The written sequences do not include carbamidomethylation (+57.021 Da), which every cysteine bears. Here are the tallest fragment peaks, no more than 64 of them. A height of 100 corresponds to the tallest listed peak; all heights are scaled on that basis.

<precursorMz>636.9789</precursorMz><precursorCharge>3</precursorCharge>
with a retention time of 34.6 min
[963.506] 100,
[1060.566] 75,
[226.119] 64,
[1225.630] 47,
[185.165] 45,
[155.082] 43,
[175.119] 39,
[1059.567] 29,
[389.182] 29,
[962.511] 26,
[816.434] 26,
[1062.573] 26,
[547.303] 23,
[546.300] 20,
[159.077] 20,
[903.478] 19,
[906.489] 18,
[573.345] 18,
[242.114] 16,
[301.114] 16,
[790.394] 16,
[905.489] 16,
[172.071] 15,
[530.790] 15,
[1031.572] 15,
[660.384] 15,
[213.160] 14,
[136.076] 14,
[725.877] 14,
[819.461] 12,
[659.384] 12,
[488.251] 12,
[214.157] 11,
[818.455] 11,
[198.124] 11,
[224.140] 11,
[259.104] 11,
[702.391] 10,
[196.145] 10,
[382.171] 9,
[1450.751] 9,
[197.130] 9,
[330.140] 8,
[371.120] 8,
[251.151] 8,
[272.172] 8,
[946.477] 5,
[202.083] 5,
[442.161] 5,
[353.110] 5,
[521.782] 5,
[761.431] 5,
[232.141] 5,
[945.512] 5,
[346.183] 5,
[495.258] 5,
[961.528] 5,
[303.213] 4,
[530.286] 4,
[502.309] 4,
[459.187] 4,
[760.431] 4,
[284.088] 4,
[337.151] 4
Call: ASNGEPQYVFNEAAQKR (firm, 99%)
Modified residues: none
Formula: C82H125N25O28
Intensity explained: 40%
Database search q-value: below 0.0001
Precursor neutral mass: 1907.915 Da
Stretches of unproven order: A1-S2, N3-G4, P6-Q7, A14-Q15
Peak labels:
[963.506] 100 (y8),
[1060.566] 75 (?),
[226.119] 64 (?),
[1225.630] 47 (y10),
[185.165] 45 (?),
[155.082] 43 (?),
[175.119] 39 (y1),
[1059.567] 29 (?),
[389.182] 29 (int. PQY),
[962.511] 26 (?),
[816.434] 26 (y7),
[1062.573] 26 (y9),
[547.303] 23 (?),
[546.300] 20 (?),
[159.077] 20 (b2),
[903.478] 19 (?),
[906.489] 18 (?),
[573.345] 18 (y5),
[242.114] 16 (?),
[301.114] 16 (int. NGE),
[790.394] 16 (y13(2+)),
[905.489] 16 (?),
[172.071] 15 (?),
[530.790] 15 (?),
[1031.572] 15 (?),
[660.384] 15 (?),
[213.160] 14 (?),
[136.076] 14 (Imm-Y),
[725.877] 14 (y12(2+)),
[819.461] 12 (?),
[659.384] 12 (?),
[488.251] 12 (int. PQYV),
[214.157] 11 (?),
[818.455] 11 (?),
[198.124] 11 (?),
[224.140] 11 (?),
[259.104] 11 (int. SNG),
[702.391] 10 (y6),
[196.145] 10 (?),
[382.171] 9 (?),
[1450.751] 9 (y12),
[197.130] 9 (?),
[330.140] 8 (b4),
[371.120] 8 (?),
[251.151] 8 (?),
[272.172] 8 (?),
[946.477] 5 (y8-NH3),
[202.083] 5 (?),
[442.161] 5 (b5-NH3),
[353.110] 5 (?),
[521.782] 5 (?),
[761.431] 5 (?),
[232.141] 5 (?),
[945.512] 5 (?),
[346.183] 5 (?),
[495.258] 5 (?),
[961.528] 5 (?),
[303.213] 4 (y2),
[530.286] 4 (?),
[502.309] 4 (y4),
[459.187] 4 (b5),
[760.431] 4 (?),
[284.088] 4 (?),
[337.151] 4 (?)
Probably mixed in: LVPGSGTITVNGR, 2+, precursor 635.86. Ions: b2 213.16, y2 232.14, y3 346.18, y5 546.30, y6 659.38, y7 760.43

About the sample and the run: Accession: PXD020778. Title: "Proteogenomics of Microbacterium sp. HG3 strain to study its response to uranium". Taxon: Microbacterium sp. Recorded for this sample: strain: HG3. For digestion, trypsin was used. MS instrument: Q Exactive HF.